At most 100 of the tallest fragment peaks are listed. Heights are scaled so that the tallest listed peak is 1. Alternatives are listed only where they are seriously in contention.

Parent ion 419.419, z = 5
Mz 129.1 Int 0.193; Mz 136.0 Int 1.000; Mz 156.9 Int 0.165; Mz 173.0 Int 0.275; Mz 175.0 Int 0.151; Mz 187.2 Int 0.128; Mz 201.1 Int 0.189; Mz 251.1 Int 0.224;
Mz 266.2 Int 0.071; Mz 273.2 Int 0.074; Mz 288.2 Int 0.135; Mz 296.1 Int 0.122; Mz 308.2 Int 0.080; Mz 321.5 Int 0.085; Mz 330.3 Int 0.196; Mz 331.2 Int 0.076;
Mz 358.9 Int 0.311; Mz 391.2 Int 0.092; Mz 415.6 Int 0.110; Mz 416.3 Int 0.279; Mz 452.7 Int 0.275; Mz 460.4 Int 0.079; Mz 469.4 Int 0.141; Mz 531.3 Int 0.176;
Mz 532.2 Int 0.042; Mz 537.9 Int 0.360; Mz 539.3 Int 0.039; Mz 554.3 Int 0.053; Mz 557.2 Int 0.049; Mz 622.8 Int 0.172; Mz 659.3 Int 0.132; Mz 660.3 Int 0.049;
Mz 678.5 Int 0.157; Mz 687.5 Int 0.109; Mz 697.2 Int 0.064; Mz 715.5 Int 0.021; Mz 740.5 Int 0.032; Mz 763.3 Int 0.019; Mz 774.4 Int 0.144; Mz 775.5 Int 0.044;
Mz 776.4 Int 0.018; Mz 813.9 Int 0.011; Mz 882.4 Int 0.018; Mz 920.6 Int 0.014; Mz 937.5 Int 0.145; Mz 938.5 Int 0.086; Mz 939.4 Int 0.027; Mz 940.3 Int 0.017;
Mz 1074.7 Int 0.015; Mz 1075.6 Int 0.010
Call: ISLQDYEGLHYDKDKLR
How sure: 99%
Molecular formula: C93H145N25O30
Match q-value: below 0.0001
Measured neutral mass: 2092.059 Da
Residues whose order the peaks leave open: I1-S2, L3-D5, G8-L9
Ions assigned:
- y1, 175.0
- y2, 288.2
- y3, 416.3
- y4, 531.3
- y4(2+), 266.2
- y5, 659.3
- y5(2+), 330.3
- y6, 774.4
- y7, 937.5
- y7(2+), 469.4
- y8(2+), 537.9
- y8(3+), 358.9
- y10(2+), 622.8
- y11(2+), 687.5
- b2, 201.1
- b5, 557.2
- y11-18(2+), 678.5
- b3-18, 296.1
- b5-18, 539.3
- a2, 173.0
- Y immonium, 136.0
- y4+i, 532.2
- y6+i, 775.5
- y7+i, 938.5

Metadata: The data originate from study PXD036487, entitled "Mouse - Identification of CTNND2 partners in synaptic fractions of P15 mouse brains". The sample material stems from Mus musculus. Conditions of this sample: strain: Swiss; material: brain synaptic membrane fraction; time: postnatal day 15. The peptides result from digestion with trypsin. Instrument: Orbitrap Fusion; fragmentation: HCD. Fragment tolerance: 0.5 m/z.